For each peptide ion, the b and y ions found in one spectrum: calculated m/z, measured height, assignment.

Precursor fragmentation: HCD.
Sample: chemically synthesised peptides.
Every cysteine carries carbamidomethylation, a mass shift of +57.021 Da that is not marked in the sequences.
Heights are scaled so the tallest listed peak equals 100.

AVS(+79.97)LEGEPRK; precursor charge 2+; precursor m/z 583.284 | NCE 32
147.113 33 y1
171.113 19 b2
338.111 8 b3
358.190 8 y6++
400.267 61 y3
414.732 8 y7++
498.232 11 y8++
529.309 4 y4
586.331 84 y5
715.373 100 y6
828.457 27 y7

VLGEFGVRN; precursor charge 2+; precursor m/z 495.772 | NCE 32
213.160 14 b2
270.181 4 b3
445.252 8 y4
592.320 25 y5
721.363 7 y6
778.384 100 y7
891.468 17 y8

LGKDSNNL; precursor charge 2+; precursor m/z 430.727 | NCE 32
132.102 76 y1
171.113 26 b2
246.145 21 y2
299.208 24 b3
365.180 9 b7++
414.235 62 b4
501.267 38 b5
615.310 100 b6
690.342 18 y6
729.353 65 b7
747.363 97 y7

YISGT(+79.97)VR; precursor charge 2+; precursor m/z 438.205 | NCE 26
175.119 10 y1
274.187 21 y2
277.155 19 b2
300.131 1 y5++
356.673 2 y6++
364.187 1 b3
512.223 3 y4
599.255 100 y5
712.339 13 y6

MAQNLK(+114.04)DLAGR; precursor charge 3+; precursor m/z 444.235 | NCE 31
175.119 15 y1
203.085 13 b2
232.140 18 y2
303.178 42 y3
331.143 9 b3
387.217 12 y6++
416.262 40 y4
443.759 15 y7++
445.186 8 b4
500.780 4 y8++
531.289 100 y5
558.270 12 b5
564.810 4 y9++
600.328 13 y10++
773.426 22 y6
886.510 7 y7
1000.553 13 y8

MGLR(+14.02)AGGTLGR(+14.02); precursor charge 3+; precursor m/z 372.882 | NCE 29
189.135 22 y1
246.156 6 y2
359.240 6 y3
408.246 3 y8++
464.788 10 y9++
493.299 100 y10++
517.309 2 y5
574.331 6 y6
645.368 10 y7
657.350 2 b7

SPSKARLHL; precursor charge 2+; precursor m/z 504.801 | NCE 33
132.102 12 y1
185.092 41 b2
269.161 14 y2
272.124 9 b3
369.243 16 y6++
382.245 8 y3
412.759 29 y7++
439.254 38 b8++
461.285 93 y8++
538.346 15 y4
609.383 71 y5
627.357 9 b6
737.478 51 y6
740.441 9 b7
824.510 100 y7

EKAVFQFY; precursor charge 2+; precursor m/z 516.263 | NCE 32
182.081 100 y1
258.145 12 b2
329.150 51 y2
329.182 9 b3
428.250 14 b4
457.208 2 y3
575.319 11 b5
703.377 21 b6
850.446 6 b7

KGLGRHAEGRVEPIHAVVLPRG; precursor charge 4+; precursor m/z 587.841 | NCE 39
186.124 6 b2
217.135 4 b6+++
329.193 21 y3
424.759 12 y8++
430.906 6 b12+++
442.277 22 y4
463.257 7 b13+++
500.951 4 b14+++
531.799 6 b10++
541.346 56 y5
546.638 17 b15+++
567.325 4 y16+++
570.317 9 b16+++
640.414 64 y6
645.855 20 b12++
694.381 22 b13++
711.451 66 y7
740.754 10 y21+++
750.923 100 b14++
819.453 6 b15++
848.510 7 y8
849.469 8 b8
850.484 3 y16++
919.013 3 y17++

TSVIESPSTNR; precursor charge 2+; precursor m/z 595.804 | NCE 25
175.119 1 y1
189.087 16 b2
288.155 46 b3
289.162 5 y2
331.167 1 y6++
390.210 2 y3
401.239 19 b4
452.230 7 y8++
477.242 3 y4
501.764 13 y9++
530.282 9 b5
545.280 2 y10++
574.294 53 y5
617.314 4 b6
661.326 76 y6
790.369 100 y7
903.453 64 y8
1002.521 12 y9